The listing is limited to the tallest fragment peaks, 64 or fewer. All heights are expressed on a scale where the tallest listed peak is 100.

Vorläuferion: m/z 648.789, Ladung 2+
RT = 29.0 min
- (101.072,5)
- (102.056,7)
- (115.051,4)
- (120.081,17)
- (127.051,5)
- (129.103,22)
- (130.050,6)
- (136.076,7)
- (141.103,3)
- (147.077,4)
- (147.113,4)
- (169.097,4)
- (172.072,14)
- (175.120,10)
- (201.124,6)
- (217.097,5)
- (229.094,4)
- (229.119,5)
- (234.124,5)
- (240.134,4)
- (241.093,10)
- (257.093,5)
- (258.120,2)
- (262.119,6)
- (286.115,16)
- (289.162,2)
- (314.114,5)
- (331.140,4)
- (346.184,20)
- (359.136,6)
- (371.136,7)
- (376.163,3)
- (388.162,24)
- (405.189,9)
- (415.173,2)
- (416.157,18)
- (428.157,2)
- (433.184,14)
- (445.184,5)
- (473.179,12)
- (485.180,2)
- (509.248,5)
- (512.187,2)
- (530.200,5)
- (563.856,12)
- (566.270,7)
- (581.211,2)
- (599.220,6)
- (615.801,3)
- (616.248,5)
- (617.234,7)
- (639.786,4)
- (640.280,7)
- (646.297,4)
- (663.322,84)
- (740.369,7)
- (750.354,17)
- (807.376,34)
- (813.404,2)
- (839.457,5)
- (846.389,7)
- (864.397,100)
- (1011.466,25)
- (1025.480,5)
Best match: GGGNFGGSPGYGGGR (almost certain, 99%)
Mods: none
Molecular formula: C54H77N19O19
Calculated mass: 1295.5643 Da
Explained intensity: 71%
Bonds covered: 12 of 14
Protein match: Heterogeneous nuclear ribonucleoproteins A2/B1 (HNRNPA2B1, P22626)
Residues: 252-266
Protein's organism: Homo sapiens
Order taken from the database: none
Peak annotations:
| m/z | ion |
|---|---|
| 175.12 | y1 |
| 289.16 | y3 |
| 346.18 | y4 |
| 509.25 | y5 |
| 566.27 | y6 |
| 663.32 | y7 |
| 750.35 | y8 |
| 807.38 | y9 |
| 864.40 | y10 |
| 1011.47 | y11 |
| 115.05 | b2 |
| 172.07 | b3 |
| 286.12 | b4 |
| 433.18 | b5 |
| 646.30 | y7-NH3 |
| 846.39 | y10-H2O |
| 415.17 | b5-H2O |
| 416.16 | b5-NH3 |
| 473.18 | b6-NH3 |
| 530.20 | b7-NH3 |
| 616.25 | b8-H2O |
| 617.23 | b8-NH3 |
| 258.12 | a4 |
| 405.19 | a5 |
| 639.79 | precursor-H2O 2+ |
| 640.28 | precursor-NH3 2+ |
| 229.09 | int GGN |
| 234.12 | int NF-CO |
| 262.12 | int NF |
| 376.16 | int GGNF |
| 120.08 | Imm-F |
| 136.08 | Imm-Y |

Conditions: The origin of the sample is Homo sapiens. Experimental condition: strain: K562; material: nuclear fraction; extract: total protein; method: nanoLC-MS/MS Q Exactive Plus, data-dependent. Precursor fragmentation: HCD.